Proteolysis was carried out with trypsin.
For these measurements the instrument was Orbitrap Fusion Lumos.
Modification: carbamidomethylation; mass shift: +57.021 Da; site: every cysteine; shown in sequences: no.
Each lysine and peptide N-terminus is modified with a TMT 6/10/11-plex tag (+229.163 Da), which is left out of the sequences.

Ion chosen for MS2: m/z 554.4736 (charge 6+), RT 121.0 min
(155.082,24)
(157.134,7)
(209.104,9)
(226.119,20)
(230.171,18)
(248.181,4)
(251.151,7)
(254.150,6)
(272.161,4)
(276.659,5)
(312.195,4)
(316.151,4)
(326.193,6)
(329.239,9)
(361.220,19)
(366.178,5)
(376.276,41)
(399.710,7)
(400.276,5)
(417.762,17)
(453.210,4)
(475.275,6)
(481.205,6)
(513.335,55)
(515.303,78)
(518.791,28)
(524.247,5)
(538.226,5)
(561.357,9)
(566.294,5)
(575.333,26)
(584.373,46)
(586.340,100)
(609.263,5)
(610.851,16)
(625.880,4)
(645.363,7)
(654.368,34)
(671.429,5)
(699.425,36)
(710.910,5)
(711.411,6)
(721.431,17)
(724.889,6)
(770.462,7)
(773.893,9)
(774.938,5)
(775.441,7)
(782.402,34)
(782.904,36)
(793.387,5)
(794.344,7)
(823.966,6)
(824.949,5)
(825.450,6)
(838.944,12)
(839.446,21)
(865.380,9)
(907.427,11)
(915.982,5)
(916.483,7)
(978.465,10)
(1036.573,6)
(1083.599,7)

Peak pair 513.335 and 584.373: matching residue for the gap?
The gap comes to 71.038. The residue that fits is alanine (A), residue mass 71.037.

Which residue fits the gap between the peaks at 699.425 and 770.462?
The match is alanine (A): gap 71.037, residue mass 71.037.

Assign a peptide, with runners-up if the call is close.
VADALANAAGHLDDLPGALSALSDLHAHK (almost certain)

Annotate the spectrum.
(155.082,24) internal-PG
(157.134,7) unassigned
(209.104,9) internal-HA
(226.119,20) internal-PGA
(230.171,18) cleaved tag
(248.181,4) unassigned
(251.151,7) internal-HL
(254.150,6) internal-ALS-H2O
(272.161,4) internal-ALS
(276.659,5) unassigned
(312.195,4) unassigned
(316.151,4) internal-LSD
(326.193,6) unassigned
(329.239,9) b1
(361.220,19) y4++
(366.178,5) internal-HLD
(376.276,41) y1
(399.710,7) unassigned
(400.276,5) b2
(417.762,17) y5++
(453.210,4) internal-SDLH
(475.275,6) y6++
(481.205,6) internal-HLDD
(513.335,55) y2
(515.303,78) b3
(518.791,28) y7++
(524.247,5) unassigned
(538.226,5) unassigned
(561.357,9) unassigned
(566.294,5) unassigned
(575.333,26) y8++
(584.373,46) y3
(586.340,100) b4
(609.263,5) unassigned
(610.851,16) y9++
(625.880,4) unassigned
(645.363,7) y10-H2O++
(654.368,34) y10++
(671.429,5) a5
(699.425,36) b5
(710.910,5) y11++
(711.411,6) y11++ iso1
(721.431,17) y4
(724.889,6) b13++
(770.462,7) b6
(773.893,9) b14-NH3++
(774.938,5) y13++
(775.441,7) y13++ iso1
(782.402,34) b14++
(782.904,36) b14++ iso1
(793.387,5) unassigned
(794.344,7) unassigned
(823.966,6) unassigned
(824.949,5) unassigned
(825.450,6) unassigned
(838.944,12) b15++
(839.446,21) b15++ iso1
(865.380,9) unassigned
(907.427,11) unassigned
(915.982,5) b17++
(916.483,7) b17++ iso1
(978.465,10) unassigned
(1036.573,6) y7
(1083.599,7) b10

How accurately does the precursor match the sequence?
From the calculated m/z, 554.4720, an error of +2.9 ppm follows.

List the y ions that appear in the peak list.
y1, y2, y3, y4, y5, y6, y7, y8, y9, y10, y11 and y13.

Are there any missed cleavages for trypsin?
Missed sites: 0.

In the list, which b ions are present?
b1, b2, b3, b4, b5, b6, b10, b13, b14, b15 and b17.